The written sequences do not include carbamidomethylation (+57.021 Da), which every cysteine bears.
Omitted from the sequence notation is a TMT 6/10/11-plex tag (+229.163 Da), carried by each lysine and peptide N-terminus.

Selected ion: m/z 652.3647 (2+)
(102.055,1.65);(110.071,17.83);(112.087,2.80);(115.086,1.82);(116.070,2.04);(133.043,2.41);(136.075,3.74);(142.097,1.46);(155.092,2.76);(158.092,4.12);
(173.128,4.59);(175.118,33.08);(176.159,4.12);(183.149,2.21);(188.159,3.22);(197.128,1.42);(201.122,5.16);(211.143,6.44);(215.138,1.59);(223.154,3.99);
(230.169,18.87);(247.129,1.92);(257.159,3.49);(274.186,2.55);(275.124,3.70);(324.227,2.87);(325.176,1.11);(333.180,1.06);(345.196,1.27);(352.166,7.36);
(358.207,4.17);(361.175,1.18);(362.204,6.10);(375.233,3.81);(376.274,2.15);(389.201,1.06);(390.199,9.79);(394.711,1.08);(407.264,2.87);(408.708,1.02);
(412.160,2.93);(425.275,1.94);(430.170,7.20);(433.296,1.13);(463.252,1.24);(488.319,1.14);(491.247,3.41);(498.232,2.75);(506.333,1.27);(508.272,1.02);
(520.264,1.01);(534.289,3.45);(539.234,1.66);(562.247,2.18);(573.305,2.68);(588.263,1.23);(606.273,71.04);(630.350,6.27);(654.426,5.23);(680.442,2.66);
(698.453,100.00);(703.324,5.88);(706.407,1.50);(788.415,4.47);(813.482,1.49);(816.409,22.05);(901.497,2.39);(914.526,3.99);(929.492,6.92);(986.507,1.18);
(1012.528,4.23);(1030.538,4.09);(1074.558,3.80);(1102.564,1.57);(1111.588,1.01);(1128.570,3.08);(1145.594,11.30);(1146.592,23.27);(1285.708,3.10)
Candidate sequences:
  CTDPLITVR (99%)
Calculated monoisotopic mass: 1302.7169 Da; Bonds covered: 8 of 8; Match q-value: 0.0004; Protein: Maestro heat-like repeat-containing protein family member 1 (NEMVEDRAFT_v1g89449, A7RPZ1); Location: 852-860; Taxon: Nematostella vectensis; Stretches of unproven order: none
Fragment matches:
175.118  y1
274.186  y2
375.233  y3
488.319  y4
698.453  y6
813.482  y7
914.526  y8
390.199  b1
491.247  b2
606.273  b3
703.324  b4
816.409  b5
929.492  b6
1030.538  b7
158.092  y1-NH3
257.159  y2-NH3
358.207  y3-NH3
680.442  y6-H2O
588.263  b3-H2O
1012.528  b7-H2O
1111.588  b8-H2O
362.204  a1
463.252  a2
788.415  a5
901.497  a6
173.128  TV-CO internal
183.149  PL-CO internal
197.128  IT-H2O internal
201.122  TV internal
211.143  PL internal
215.138  IT internal
324.227  PLI internal
425.275  PLIT internal
112.087  R-NH3 immonium
133.043  C(cam) immonium
230.169  tag ion

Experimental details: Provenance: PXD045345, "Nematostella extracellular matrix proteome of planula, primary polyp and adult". The biological source of the sample is Nematostella vectensis. The enzyme used for digestion was trypsin. The instrument used was Q Exactive.